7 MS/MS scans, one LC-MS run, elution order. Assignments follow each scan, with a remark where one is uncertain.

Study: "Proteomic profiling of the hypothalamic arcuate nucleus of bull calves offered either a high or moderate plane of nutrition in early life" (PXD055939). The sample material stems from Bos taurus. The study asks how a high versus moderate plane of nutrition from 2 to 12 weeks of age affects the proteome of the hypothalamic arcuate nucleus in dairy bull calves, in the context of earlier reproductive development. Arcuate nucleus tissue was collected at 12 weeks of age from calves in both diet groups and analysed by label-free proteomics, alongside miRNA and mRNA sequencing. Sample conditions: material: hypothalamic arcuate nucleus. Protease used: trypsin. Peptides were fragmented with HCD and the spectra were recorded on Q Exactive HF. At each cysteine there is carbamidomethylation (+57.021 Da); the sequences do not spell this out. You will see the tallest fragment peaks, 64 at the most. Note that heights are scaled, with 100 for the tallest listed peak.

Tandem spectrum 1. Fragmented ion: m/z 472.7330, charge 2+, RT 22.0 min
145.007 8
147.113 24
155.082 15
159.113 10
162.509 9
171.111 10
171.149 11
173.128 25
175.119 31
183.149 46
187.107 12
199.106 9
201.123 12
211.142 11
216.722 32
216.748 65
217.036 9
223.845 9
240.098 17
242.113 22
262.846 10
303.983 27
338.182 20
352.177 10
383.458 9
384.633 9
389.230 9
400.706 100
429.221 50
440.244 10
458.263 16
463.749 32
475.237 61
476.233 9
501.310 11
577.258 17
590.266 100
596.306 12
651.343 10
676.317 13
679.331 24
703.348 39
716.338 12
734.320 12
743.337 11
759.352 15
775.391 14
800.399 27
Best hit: SGPIDHYR
Assignment confidence: 0.99
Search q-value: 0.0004; Measured neutral mass: 943.451 Da; Peptide ends: one end was not made by the enzyme
Peak labels: {"175.119": "y1", "338.182": "y2", "475.237": "y3", "590.266": "y4", "703.348": "y5", "352.177": "y5++", "800.399": "y6", "400.706": "y6++", "429.221": "y7++", "242.113": "b3", "155.082": "GP internal", "183.149": "PI-CO internal", "211.142": "PI internal"}

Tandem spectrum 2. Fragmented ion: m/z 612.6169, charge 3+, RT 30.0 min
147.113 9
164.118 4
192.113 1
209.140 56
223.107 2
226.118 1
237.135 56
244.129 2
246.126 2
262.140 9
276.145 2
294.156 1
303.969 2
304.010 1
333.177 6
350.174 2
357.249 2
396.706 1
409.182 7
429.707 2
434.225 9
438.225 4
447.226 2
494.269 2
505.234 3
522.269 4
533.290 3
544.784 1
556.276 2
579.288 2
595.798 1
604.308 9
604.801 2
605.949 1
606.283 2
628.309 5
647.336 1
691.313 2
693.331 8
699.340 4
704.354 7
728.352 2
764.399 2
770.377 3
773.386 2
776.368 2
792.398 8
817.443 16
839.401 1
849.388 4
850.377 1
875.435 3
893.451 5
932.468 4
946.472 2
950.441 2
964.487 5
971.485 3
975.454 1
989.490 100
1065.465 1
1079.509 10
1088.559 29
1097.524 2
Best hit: RAEEAAAASEGTWSNER at M+1
Assignment confidence: 0.80
Next best: something else 0.20
Measured neutral mass: 1834.829 Da (M+1 peak)
Peak labels: {"505.234": "y4", "691.313": "y5", "849.388": "y7", "1065.465": "y9", "628.309": "b6", "699.340": "b7", "350.174": "b7++", "770.377": "b8", "839.401": "b9-H2O", "606.283": "precursor-H2O+++"}

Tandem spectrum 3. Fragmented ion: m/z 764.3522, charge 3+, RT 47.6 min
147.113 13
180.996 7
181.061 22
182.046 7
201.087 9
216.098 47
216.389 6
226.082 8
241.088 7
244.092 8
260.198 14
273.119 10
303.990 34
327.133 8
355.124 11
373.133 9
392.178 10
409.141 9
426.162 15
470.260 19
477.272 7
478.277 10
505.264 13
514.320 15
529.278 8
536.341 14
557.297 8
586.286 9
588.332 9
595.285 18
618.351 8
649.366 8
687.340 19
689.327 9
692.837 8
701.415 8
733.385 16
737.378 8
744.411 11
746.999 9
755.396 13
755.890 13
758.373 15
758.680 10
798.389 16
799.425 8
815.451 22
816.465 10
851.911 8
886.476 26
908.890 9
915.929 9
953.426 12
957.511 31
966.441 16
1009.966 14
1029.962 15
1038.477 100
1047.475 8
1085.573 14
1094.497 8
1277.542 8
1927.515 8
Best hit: SQGSTEDDRQDENQIEQALK
Assignment confidence: 0.90
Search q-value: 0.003; Measured neutral mass: 2290.035 Da; Peptide ends: one end was not made by the enzyme
Peak labels: {"147.113": "y1", "260.198": "y2", "588.332": "y5", "701.415": "y6", "915.929": "y15++", "966.441": "y16++", "1009.966": "y17++", "1038.477": "y18++", "216.098": "b2", "273.119": "b3", "1029.962": "y18-NH3++", "758.680": "precursor-NH3+++", "355.124": "QDE-H2O internal", "373.133": "QDE internal"}

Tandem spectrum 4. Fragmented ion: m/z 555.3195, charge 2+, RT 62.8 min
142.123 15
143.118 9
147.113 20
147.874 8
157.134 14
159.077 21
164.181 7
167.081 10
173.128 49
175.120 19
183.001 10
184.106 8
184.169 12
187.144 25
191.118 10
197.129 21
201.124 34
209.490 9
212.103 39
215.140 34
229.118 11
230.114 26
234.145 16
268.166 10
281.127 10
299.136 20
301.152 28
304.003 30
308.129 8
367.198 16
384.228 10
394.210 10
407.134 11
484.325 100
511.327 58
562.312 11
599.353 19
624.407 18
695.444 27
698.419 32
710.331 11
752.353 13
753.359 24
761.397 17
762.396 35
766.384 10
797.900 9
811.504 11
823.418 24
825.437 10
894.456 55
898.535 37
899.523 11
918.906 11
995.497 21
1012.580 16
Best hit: PNSIVDPLVR
Assignment confidence: 0.99
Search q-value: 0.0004; Measured neutral mass: 1108.624 Da
Peak labels: {"175.120": "y1", "484.325": "y4", "599.353": "y5", "698.419": "y6", "811.504": "y7", "898.535": "y8", "1012.580": "y9", "212.103": "b2", "299.136": "b3", "281.127": "b3-H2O", "394.210": "b4-H2O", "184.106": "a2"}

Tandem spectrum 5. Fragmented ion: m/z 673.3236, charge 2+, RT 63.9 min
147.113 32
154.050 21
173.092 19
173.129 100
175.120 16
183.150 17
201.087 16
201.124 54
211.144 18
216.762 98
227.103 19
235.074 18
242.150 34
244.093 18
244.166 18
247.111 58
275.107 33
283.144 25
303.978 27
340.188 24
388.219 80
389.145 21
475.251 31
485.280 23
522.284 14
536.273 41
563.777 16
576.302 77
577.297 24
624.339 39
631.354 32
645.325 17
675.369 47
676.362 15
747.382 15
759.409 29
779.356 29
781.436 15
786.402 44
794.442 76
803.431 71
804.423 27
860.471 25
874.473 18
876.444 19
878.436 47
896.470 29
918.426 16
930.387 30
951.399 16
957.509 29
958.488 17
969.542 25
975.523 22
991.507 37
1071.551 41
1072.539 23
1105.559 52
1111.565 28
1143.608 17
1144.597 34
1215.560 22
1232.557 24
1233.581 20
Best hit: unidentified
Measured neutral mass: 1344.633 Da

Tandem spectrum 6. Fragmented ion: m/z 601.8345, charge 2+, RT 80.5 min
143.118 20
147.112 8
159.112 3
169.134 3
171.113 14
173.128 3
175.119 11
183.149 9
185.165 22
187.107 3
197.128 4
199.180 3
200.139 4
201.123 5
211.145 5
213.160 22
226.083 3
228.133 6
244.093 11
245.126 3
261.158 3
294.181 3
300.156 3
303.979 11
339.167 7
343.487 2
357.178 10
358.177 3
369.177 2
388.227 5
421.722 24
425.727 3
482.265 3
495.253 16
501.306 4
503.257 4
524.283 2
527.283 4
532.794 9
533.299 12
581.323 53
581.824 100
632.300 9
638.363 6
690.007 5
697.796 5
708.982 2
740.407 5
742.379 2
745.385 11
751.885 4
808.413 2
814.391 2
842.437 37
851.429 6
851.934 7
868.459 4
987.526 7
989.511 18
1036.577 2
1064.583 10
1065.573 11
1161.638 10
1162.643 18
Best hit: LVFPLEDNVR at M+1
Assignment confidence: 0.99
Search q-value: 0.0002; Measured neutral mass: 1201.654 Da (M+1 peak)
Peak labels: {"175.119": "y1", "388.227": "y3", "503.257": "y4", "632.300": "y5", "745.385": "y6", "842.437": "y7", "421.722": "y7++", "989.511": "y8", "495.253": "y8++", "213.160": "b2", "185.165": "a2"}

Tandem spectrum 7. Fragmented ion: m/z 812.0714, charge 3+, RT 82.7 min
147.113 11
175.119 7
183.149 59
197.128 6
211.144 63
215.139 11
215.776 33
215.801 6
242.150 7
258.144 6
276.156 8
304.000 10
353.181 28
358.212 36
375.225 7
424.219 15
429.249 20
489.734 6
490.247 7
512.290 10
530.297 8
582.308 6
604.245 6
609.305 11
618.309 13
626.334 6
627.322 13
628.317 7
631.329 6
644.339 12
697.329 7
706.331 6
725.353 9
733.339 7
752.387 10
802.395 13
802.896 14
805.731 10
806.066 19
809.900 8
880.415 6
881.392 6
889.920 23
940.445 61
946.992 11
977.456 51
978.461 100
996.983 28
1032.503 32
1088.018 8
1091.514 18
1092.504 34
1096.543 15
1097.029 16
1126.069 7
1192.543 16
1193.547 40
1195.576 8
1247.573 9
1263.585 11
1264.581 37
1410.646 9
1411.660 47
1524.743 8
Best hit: QLQALTCDLESLRGTNESLER at M+1
Assignment confidence: 0.65
Next best: QLQ(deam)ALTCDLESLRGTNESLER 0.20; something else 0.15
Measured neutral mass: 2433.192 Da (M+1 peak)
Peak labels for the leading candidate: {"175.119": "y1", "631.329": "y11++", "752.387": "y13++", "809.900": "y14++", "889.920": "y15++", "940.445": "y16++", "996.983": "y17++", "1032.503": "y18++", "1096.543": "y19++", "242.150": "b2", "1088.018": "y19-NH3++", "353.181": "b3-NH3", "424.219": "b4-NH3", "805.731": "precursor-H2O+++", "806.066": "precursor-NH3+++"}